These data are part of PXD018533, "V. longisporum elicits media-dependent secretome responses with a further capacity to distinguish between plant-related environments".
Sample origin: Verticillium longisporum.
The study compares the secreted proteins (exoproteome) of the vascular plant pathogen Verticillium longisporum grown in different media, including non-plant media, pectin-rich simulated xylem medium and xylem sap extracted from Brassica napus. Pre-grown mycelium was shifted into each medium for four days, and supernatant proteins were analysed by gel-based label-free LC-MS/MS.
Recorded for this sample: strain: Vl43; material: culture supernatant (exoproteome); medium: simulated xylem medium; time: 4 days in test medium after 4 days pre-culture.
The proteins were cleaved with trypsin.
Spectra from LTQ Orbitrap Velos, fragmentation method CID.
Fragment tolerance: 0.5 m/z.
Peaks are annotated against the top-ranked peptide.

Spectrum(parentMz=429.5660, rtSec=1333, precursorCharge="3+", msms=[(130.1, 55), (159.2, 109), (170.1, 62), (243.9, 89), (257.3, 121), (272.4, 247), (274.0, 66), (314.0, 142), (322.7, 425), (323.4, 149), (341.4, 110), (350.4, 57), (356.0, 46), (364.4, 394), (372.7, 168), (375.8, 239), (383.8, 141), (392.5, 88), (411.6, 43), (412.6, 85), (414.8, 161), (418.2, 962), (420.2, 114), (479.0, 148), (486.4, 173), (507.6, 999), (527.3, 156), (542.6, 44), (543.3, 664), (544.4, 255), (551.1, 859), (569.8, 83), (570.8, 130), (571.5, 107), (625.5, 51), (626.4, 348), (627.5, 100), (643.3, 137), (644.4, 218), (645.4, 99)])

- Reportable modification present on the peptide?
  No, nothing to report.

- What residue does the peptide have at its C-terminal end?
  K (lysine).

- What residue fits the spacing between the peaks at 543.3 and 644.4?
  Gap of 101.1 observed, consistent with residue mass 101.0 for threonine (T).

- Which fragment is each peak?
  130.1 (y1-NH3); 159.2 (Imm-W); 243.9 (y5++); 272.4 (y6++); 372.7 (b7++ or y8++); 392.5 (b8-H2O++); 479.0 (y10++); 486.4 (y5); 507.6 (y11++); 543.3 (y6); 544.4 (y6 M+1); 551.1 (y12++); 570.8 (b12++); 625.5 (b6-H2O); 643.3 (b6); 644.4 (y7); 645.4 (y7 M+1)

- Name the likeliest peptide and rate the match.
  WSGVNVTGGGKPK
Certainty: very strong